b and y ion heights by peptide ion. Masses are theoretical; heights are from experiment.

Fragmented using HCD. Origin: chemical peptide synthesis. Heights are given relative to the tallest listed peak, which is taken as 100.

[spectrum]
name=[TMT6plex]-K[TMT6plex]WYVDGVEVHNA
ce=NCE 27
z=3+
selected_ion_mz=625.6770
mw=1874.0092
m/z | Relative | ion
204.098 | 10 | y2
294.218 | 4 | b1^2
341.157 | 25 | y3
387.257 | 4 | b2^2
440.225 | 8 | y4
468.789 | 8 | b3^2
518.323 | 5 | b4^2
569.268 | 1 | y5
575.837 | 33 | b5^2
587.428 | 1 | b1
604.347 | 14 | b6^2
653.882 | 20 | b7^2
718.403 | 100 | b8^2
725.358 | 4 | y7
767.937 | 77 | b9^2
836.467 | 5 | b10^2
1534.867 | 1 | b9

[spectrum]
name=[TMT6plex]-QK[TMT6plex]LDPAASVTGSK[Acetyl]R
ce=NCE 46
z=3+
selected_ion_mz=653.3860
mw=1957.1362
m/z | Relative | ion
175.119 | 43 | y1
345.224 | 7 | y2
358.229 | 36 | b1
414.789 | 10 | b3^2
432.257 | 3 | y3
472.302 | 100 | b4^2
489.278 | 9 | y4
520.829 | 4 | b5^2
556.347 | 8 | b6^2
590.326 | 11 | y5
591.866 | 4 | b7^2
635.382 | 3 | b8^2
715.487 | 6 | b2
776.426 | 7 | y7
828.571 | 1 | b3
847.463 | 5 | y8
918.500 | 4 | y9
943.598 | 5 | b4
1015.553 | 36 | y10
1130.580 | 1 | y11

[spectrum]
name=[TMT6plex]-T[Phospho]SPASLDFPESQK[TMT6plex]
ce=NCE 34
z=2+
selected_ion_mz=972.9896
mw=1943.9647
m/z | Relative | ion
376.276 | 53 | y1
411.184 | 43 | b1
498.216 | 15 | b2
504.334 | 16 | y2
591.366 | 49 | y3
595.269 | 2 | b3
666.306 | 5 | b4
720.409 | 6 | y4
724.385 | 4 | y11^2
753.338 | 2 | b5
817.462 | 100 | y5
866.422 | 3 | b6
964.530 | 95 | y6
981.449 | 17 | b7
1079.557 | 26 | y7
1128.518 | 4 | b8
1192.641 | 10 | y8
1279.673 | 13 | y9
1350.710 | 4 | y10
1447.763 | 32 | y11
1534.795 | 20 | y12

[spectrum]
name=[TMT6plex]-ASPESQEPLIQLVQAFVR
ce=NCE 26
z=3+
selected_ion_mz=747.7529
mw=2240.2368
m/z | Relative | ion
175.119 | 7 | y1
274.187 | 9 | y2
388.239 | 7 | b2
421.256 | 12 | y3
492.293 | 14 | y4
537.327 | 3 | y9^2
614.335 | 24 | b4
620.352 | 24 | y5
642.395 | 62 | y11^2
701.367 | 12 | b5
719.420 | 49 | y6
829.425 | 21 | b6
832.504 | 35 | y7
958.468 | 100 | b7
960.562 | 52 | y8
1073.647 | 20 | y9
1168.605 | 24 | b9
1186.731 | 3 | y10
1281.689 | 12 | b10
1283.783 | 36 | y11

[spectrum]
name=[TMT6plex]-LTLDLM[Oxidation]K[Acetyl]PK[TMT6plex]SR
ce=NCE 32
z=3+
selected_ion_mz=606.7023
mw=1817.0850
m/z | Relative | ion
175.119 | 9 | y1
262.151 | 2 | y2
343.254 | 13 | b1
358.734 | 13 | y4^2
443.787 | 7 | y5^2
444.302 | 6 | b2
517.305 | 2 | y6^2
551.823 | 1 | b7^2
557.386 | 3 | b3
573.847 | 100 | y7^2
600.349 | 4 | b8^2
631.360 | 2 | y8^2
672.413 | 56 | b4
687.902 | 2 | y9^2
716.462 | 6 | y4
738.426 | 7 | y10^2
785.497 | 5 | b5
822.494 | 4 | b10^2
886.567 | 2 | y5
932.532 | 2 | b6

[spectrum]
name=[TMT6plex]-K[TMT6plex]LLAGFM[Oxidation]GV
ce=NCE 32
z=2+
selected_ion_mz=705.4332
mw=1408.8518
m/z | Relative | ion
118.086 | 1 | y1
175.108 | 4 | y2
322.143 | 22 | y3
442.820 | 29 | b4^2
469.212 | 3 | y4
471.331 | 30 | b5^2
526.233 | 3 | y5
544.865 | 100 | b6^2
587.428 | 11 | b1
597.270 | 4 | y6
618.383 | 87 | b7^2
646.894 | 33 | b8^2
700.512 | 9 | b2
710.354 | 1 | y7
813.596 | 12 | b3
823.438 | 1 | y8
884.633 | 11 | b4
941.655 | 9 | b5
1088.723 | 10 | b6

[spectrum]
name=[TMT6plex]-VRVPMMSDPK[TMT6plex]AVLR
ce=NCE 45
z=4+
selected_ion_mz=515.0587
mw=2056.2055
m/z | Relative | ion
175.119 | 59 | y1
243.174 | 33 | b2^2
288.203 | 5 | y2
292.708 | 2 | b3^2
329.239 | 11 | b1
341.234 | 5 | b4^2
387.271 | 5 | y3
406.754 | 8 | b5^2
408.287 | 1 | y5^2
456.813 | 100 | y6^2
472.275 | 6 | b6^2
485.340 | 4 | b2
514.327 | 3 | y7^2
515.791 | 9 | b7^2
533.975 | 13 | b10^3
557.654 | 8 | b11^3
557.843 | 4 | y8^2
573.304 | 54 | b8^2
584.408 | 2 | b3
590.677 | 2 | b12^3
623.363 | 6 | y9^2
688.883 | 4 | y10^2
737.410 | 3 | y11^2
812.501 | 2 | b5
912.619 | 3 | y6
1145.601 | 4 | b8

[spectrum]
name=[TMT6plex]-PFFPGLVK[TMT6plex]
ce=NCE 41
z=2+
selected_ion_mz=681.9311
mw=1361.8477
m/z | Relative | ion
327.223 | 5 | b1
376.276 | 78 | y1
474.291 | 88 | b2
475.344 | 22 | y2
588.428 | 11 | y3
621.360 | 53 | b3
645.450 | 15 | y4
718.413 | 2 | b4
742.502 | 100 | y5
775.434 | 10 | b5
888.518 | 10 | b6
889.571 | 18 | y6
987.586 | 4 | b7
1036.639 | 3 | y7

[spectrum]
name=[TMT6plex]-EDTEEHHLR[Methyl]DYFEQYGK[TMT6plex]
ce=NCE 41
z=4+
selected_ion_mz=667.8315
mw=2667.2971
m/z | Relative | ion
359.213 | 13 | b1
376.276 | 21 | y1
433.297 | 100 | y2
474.240 | 28 | b2
485.719 | 8 | b6^2
502.578 | 34 | b10^3
554.249 | 8 | b7^2
556.932 | 7 | b11^3
575.287 | 9 | b3
596.361 | 45 | y3
605.955 | 4 | b12^3
610.791 | 2 | b8^2
648.969 | 4 | b13^3
695.849 | 2 | b9^2
704.330 | 25 | b4
724.419 | 11 | y4
753.363 | 26 | b10^2
781.414 | 3 | y10^2
833.373 | 32 | b5
834.894 | 11 | b11^2
849.944 | 5 | y11^2
853.462 | 3 | y5
908.429 | 5 | b12^2
970.432 | 12 | b6
972.950 | 9 | b13^2
1036.979 | 2 | b14^2
1107.490 | 2 | b7